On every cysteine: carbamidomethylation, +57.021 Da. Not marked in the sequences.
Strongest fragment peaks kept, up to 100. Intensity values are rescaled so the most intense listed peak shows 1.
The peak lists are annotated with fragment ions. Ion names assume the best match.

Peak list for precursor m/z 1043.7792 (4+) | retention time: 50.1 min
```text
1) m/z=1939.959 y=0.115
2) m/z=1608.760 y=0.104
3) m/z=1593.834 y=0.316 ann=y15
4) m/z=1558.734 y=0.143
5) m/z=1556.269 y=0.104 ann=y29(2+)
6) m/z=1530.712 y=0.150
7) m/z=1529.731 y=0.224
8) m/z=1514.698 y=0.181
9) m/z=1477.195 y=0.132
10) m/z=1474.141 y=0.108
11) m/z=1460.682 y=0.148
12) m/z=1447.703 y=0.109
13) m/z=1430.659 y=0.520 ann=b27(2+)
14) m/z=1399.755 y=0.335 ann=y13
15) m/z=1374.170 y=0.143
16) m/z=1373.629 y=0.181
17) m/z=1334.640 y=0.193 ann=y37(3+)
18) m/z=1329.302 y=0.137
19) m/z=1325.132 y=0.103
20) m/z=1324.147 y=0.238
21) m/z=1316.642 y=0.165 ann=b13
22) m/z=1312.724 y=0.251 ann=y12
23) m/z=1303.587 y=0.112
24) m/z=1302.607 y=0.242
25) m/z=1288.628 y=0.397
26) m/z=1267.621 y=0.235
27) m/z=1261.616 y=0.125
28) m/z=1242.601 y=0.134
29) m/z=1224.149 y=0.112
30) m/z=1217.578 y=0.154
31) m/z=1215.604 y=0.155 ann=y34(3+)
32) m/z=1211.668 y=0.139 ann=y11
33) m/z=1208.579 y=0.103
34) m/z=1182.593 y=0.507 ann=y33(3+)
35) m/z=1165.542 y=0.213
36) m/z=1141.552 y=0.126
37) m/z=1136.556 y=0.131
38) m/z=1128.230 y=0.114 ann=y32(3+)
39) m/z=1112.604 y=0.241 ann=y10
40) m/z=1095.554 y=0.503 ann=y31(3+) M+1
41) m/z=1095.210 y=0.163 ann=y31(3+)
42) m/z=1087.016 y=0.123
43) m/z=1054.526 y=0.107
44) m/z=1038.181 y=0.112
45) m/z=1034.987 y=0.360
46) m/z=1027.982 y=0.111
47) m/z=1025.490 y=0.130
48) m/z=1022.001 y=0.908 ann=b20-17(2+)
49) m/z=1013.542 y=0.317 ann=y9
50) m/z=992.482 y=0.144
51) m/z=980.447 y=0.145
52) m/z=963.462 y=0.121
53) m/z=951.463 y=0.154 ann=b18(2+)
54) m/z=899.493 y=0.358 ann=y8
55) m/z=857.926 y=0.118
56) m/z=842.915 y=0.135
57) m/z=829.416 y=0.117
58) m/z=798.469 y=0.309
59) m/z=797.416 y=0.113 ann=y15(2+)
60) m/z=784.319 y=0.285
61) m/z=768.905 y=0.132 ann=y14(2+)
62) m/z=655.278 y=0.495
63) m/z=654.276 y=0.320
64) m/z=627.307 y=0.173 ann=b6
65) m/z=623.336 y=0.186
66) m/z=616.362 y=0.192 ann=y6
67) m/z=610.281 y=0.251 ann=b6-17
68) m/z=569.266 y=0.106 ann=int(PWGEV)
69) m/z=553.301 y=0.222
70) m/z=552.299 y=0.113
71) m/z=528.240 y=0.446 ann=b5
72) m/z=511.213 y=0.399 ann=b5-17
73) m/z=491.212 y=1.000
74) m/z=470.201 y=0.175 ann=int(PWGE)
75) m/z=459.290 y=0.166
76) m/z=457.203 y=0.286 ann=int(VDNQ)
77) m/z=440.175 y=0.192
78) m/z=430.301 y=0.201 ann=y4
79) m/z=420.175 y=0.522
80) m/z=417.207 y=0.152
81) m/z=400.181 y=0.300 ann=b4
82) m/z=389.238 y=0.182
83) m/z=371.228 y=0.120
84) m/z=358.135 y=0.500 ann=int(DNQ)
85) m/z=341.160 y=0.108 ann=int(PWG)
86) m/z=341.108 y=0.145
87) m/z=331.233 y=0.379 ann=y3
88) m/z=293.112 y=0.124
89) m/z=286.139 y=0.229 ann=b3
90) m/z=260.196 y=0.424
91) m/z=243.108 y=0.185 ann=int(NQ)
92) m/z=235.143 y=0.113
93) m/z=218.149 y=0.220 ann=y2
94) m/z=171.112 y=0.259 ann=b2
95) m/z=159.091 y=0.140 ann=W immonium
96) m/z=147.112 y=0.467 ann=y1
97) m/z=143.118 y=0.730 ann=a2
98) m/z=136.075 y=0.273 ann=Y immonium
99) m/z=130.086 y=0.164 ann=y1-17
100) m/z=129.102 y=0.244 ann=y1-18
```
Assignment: AVDNQVYVATASPARDDKASYVAWGHSTVVNPWGEVLAK
ID confidence: 0.99
Also possible: none
Monoisotopic mass: 4171.0763 Da; Precursor error: +2.7 ppm; Share of listed intensity explained: 52%; Cleavages seen: 23 of 38; From protein: Omega-amidase NIT2 (NIT2, Q9NQR4); Protein's organism: Homo sapiens; Measured neutral mass: 4171.088 Da; Stretches of unproven order: A1-V2, A9-T10, A11-P13, A14-K18, A19-W24, P32-W33, G34-E35

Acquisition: The sample was obtained from Homo sapiens. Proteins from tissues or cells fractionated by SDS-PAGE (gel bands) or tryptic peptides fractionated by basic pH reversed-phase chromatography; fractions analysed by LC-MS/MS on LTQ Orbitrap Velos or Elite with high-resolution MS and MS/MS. Conditions of this sample: clinical group: histologically normal; time: fetal; material: testis; extract: basic reversed-phase peptide fractionation; method: basic reversed-phase fractionation, LTQ Orbitrap Elite; fraction: 21. Protease used: trypsin. Note that fragmentation was by HCD.